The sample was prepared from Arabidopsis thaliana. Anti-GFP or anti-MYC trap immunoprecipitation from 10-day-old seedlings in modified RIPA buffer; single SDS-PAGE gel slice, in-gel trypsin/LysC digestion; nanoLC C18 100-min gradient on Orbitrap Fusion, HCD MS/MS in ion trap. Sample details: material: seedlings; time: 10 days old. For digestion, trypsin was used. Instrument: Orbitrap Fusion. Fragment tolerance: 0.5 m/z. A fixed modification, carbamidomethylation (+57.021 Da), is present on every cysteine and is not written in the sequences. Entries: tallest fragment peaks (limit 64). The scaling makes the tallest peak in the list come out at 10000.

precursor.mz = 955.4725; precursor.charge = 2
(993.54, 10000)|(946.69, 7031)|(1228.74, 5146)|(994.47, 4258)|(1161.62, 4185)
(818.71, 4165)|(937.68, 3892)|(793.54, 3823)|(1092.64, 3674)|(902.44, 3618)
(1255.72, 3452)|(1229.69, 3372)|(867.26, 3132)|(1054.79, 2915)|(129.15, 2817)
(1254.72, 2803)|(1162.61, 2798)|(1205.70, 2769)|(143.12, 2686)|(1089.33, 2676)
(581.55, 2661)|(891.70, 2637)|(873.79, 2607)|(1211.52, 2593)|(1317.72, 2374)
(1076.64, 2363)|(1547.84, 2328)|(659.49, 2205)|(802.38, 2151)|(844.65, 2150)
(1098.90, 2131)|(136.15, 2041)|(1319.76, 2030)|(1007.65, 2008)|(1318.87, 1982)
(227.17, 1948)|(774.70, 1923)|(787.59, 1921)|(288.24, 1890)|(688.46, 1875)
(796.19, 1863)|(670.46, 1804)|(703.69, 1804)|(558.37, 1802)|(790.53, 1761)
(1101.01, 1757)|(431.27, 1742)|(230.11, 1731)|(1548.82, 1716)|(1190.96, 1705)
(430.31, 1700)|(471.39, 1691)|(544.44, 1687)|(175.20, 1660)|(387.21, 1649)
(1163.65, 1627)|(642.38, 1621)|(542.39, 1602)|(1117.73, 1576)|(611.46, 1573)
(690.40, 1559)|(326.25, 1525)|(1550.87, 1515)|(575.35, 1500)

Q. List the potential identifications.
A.
1. QTLQSFIVPQSQDGSM[Oxidation]K	almost certain

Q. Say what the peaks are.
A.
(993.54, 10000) y9|(946.69, 7031) p-18^2|(1228.74, 5146) unknown|(994.47, 4258) y9+i|(1161.62, 4185) unknown
(818.71, 4165) b7|(937.68, 3892) unknown|(793.54, 3823) unknown|(1092.64, 3674) y10|(902.44, 3618) unknown
(1255.72, 3452) unknown|(1229.69, 3372) unknown|(867.26, 3132) unknown|(1054.79, 2915) unknown|(129.15, 2817) y1-18
(1254.72, 2803) unknown|(1162.61, 2798) unknown|(1205.70, 2769) y11|(143.12, 2686) unknown|(1089.33, 2676) unknown
(581.55, 2661) unknown|(891.70, 2637) y16^2|(873.79, 2607) unknown|(1211.52, 2593) unknown|(1317.72, 2374) unknown
(1076.64, 2363) unknown|(1547.84, 2328) unknown|(659.49, 2205) unknown|(802.38, 2151) unknown|(844.65, 2150) unknown
(1098.90, 2131) unknown|(136.15, 2041) unknown|(1319.76, 2030) unknown|(1007.65, 2008) unknown|(1318.87, 1982) unknown
(227.17, 1948) unknown|(774.70, 1923) unknown|(787.59, 1921) unknown|(288.24, 1890) unknown|(688.46, 1875) b6-17
(796.19, 1863) unknown|(670.46, 1804) unknown|(703.69, 1804) unknown|(558.37, 1802) b5|(790.53, 1761) a7
(1101.01, 1757) unknown|(431.27, 1742) unknown|(230.11, 1731) b2|(1548.82, 1716) unknown|(1190.96, 1705) unknown
(430.31, 1700) unknown|(471.39, 1691) b4|(544.44, 1687) unknown|(175.20, 1660) unknown|(387.21, 1649) unknown
(1163.65, 1627) unknown|(642.38, 1621) unknown|(542.39, 1602) unknown|(1117.73, 1576) unknown|(611.46, 1573) unknown
(690.40, 1559) unknown|(326.25, 1525) b3-17|(1550.87, 1515) unknown|(575.35, 1500) unknown

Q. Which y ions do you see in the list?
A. y9, y10, y11 and y16.

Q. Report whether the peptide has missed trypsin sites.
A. No site was missed.